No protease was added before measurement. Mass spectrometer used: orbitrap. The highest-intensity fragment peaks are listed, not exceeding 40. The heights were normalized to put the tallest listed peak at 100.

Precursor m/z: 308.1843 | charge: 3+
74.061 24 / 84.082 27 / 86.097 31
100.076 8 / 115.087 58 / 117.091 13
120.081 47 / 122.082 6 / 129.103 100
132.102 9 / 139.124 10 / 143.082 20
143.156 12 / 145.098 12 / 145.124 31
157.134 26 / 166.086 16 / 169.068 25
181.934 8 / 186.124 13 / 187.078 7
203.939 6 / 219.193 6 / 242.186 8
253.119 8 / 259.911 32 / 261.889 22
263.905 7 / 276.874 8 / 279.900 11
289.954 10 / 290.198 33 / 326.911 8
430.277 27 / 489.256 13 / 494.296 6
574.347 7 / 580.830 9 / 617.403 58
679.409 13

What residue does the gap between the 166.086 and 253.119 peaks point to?
Peak-to-peak difference 87.033; matches serine (S), residue mass 87.032.

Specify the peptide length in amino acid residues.
Its length is 9 residues.

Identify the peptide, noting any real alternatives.
AATGKLKSF 0.99

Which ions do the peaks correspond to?
115.087 [a2+], 120.081 [F immonium], 86.097 [L/I immonium], 84.082 [K-NH3 immonium], 74.061 [T immonium], 143.082 [b2+], 166.086 [y1+], 679.409 [y6+], 253.119 [y2+], 494.296 [y4+]